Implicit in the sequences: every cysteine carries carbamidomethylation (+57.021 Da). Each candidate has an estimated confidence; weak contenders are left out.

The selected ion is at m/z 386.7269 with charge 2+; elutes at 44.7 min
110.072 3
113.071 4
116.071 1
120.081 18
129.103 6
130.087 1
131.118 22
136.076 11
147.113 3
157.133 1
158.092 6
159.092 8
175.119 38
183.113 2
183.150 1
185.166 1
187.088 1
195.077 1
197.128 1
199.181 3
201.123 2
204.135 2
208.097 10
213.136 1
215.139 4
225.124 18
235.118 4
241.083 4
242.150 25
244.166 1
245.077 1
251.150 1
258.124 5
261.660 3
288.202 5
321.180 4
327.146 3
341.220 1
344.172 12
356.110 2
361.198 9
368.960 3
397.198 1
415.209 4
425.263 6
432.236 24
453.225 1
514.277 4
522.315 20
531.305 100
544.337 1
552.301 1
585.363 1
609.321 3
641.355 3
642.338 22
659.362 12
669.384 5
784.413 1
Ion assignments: y1 = 175.119 | y2 = 361.198 | y3 = 432.236 | y4 = 531.305 | y5 = 659.362 | b2 = 242.150 | b3 = 341.220 | y1-NH3 = 158.092 | y2-NH3 = 344.172 | y3-NH3 = 415.209 | y4-NH3 = 514.277 | y5-NH3 = 642.338 | b2-NH3 = 225.124 | internal AW = 258.124 | Imm-W = 159.092
Top candidate: LQVAWR, 0.99
Mods: none
Molecular formula: C36H57N11O8
Calculated monoisotopic mass: 771.4392 Da
Bond coverage: 5 of 5
Protein: Ubiquitin conjugation factor E4 A (UBE4A, Q14139)
Protein positions: 539-544
Measured neutral mass: 771.439 Da

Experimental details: Derived from Homo sapiens. The protein sample was treated with trypsin for digestion. Fragmentation method: HCD.